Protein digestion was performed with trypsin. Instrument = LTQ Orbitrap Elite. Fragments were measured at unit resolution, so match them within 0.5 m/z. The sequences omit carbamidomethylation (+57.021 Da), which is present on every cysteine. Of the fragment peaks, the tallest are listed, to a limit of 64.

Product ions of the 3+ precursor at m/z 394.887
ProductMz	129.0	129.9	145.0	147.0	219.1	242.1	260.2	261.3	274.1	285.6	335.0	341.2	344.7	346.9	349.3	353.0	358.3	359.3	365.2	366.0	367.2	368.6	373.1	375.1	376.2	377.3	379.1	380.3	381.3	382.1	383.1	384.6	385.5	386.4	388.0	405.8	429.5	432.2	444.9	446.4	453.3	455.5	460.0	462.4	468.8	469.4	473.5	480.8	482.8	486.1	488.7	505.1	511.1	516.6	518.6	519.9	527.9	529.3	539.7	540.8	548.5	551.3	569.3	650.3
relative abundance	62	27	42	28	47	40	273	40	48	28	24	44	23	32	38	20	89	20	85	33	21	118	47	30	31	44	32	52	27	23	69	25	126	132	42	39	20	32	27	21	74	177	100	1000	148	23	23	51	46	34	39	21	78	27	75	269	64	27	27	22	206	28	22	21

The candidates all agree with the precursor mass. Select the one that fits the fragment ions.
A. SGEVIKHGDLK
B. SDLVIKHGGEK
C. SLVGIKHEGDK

Select A (SGEVIKHGDLK).

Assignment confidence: 0.99
Identified fragments:
- b2+, 145.0
- y1+, 147.0
- y2+, 260.2
- b3+, 274.1
- y3-NH3+, 358.3
- y3-NH3+ iso1, 359.3
- b4+, 373.1
- y4+, 432.2
- y8++, 455.5
- b9++, 462.4
- b5+, 486.1
- y9++, 519.9
- y10++, 548.5
- y5+, 569.3